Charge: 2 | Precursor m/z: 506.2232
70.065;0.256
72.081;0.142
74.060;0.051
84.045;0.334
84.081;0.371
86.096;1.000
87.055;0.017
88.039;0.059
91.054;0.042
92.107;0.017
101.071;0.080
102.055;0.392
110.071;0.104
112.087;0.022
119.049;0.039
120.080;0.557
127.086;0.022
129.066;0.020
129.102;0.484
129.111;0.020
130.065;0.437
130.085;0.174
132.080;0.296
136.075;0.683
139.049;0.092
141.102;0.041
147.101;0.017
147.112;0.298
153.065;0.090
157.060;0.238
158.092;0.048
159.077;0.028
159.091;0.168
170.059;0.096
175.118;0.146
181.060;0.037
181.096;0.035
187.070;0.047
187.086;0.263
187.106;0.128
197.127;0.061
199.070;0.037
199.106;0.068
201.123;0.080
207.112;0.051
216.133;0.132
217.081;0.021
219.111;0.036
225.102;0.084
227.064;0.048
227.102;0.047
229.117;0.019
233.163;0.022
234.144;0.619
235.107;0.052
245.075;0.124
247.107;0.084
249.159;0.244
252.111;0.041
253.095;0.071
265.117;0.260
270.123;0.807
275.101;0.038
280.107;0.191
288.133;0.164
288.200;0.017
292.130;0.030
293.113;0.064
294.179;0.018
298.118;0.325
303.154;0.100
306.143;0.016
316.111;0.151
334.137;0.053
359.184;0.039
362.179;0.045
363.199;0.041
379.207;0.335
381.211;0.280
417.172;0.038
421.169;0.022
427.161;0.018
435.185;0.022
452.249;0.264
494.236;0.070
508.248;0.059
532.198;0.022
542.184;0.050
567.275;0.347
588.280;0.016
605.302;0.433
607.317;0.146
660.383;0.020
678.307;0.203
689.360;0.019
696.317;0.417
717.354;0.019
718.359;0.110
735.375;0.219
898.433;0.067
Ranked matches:
- EWEDAFSK: 99%
Calculated monoisotopic mass: 1010.4345 Da
Backbone bonds with an ion: 6 of 7
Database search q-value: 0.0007
From protein: Dynamin-like GTPase OPA1, mitochondrial (MEDL_40727, A0A8S3TBF0)
Protein's organism: Mytilus edulis
Residues whose order the peaks leave open: E1-W2
Assignments: immonium E-H2O = 84.045 | immonium K-NH3 = 84.081 | immonium D = 88.039 | a1 = 102.055 | immonium F = 120.080 | y1-H2O = 129.102 | y1-NH3 = 130.085 | y1 = 147.112 | immonium W = 159.091 | y2-H2O = 216.133 | y2 = 234.144 | a2 = 288.133 | b2-H2O = 298.118 | internal AFS = 306.143 | internal EDA = 316.111 | internal DAF = 334.137 | y3-H2O = 363.199 | y3 = 381.211 | a3 = 417.172 | internal DAFS = 421.169 | b3-H2O = 427.161 | y4 = 452.249 | b4-H2O = 542.184 | y5 = 567.275 | y6-H2O = 678.307 | y6 = 696.317

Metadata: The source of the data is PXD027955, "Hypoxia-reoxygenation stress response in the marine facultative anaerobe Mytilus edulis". The sample under study is from Mytilus edulis. Sample details: material: digestive gland mitochondria; extract: phosphoprotein enrichment; treatment: hypoxia-reoxygenation (10 min anoxia, 15 min reoxygenation). Proteins were digested with trypsin. Measured on Q Exactive.